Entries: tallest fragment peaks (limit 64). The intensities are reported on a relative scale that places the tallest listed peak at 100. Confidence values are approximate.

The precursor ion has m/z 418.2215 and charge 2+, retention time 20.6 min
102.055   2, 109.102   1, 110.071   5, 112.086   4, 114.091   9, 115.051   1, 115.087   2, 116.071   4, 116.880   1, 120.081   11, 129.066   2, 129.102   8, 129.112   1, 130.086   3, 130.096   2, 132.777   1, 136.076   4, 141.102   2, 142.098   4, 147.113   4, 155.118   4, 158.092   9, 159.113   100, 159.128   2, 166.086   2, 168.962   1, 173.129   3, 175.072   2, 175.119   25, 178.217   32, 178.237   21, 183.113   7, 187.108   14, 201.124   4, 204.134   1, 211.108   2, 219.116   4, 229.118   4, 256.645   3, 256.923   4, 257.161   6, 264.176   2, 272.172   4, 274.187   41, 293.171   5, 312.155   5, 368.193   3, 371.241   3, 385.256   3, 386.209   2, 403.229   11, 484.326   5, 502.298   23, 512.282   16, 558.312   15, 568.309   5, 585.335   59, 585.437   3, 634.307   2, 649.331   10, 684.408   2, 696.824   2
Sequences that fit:
- SVM[Oxidation]VEVR (confidence 0.98)
Theoretical neutral mass: 834.4269 Da | Mass error: +1.8 ppm | Bonds covered: 5 of 6 | Stretches of unproven order: S1-V2
Explained peaks:
E immonium	102.055
R-NH3 immonium	112.086
R immonium	129.112
y1-NH3	158.092
a2	159.113
y1	175.119
b2	187.108
internal VE-CO	201.124
internal VE-H2O	211.108
internal VE	229.118
y2-NH3	257.161
y2	274.187
y3	403.229
y4	502.298
y5-CH4SO	585.335
y5	649.331
y6-CH4SO	684.408

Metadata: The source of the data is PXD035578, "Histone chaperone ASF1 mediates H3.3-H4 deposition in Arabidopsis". Species: Arabidopsis thaliana. The sample: strain: Col-0; method: IP-MS, 140 min gradient, Orbitrap. Digest: trypsin. Fragmentation mode: HCD.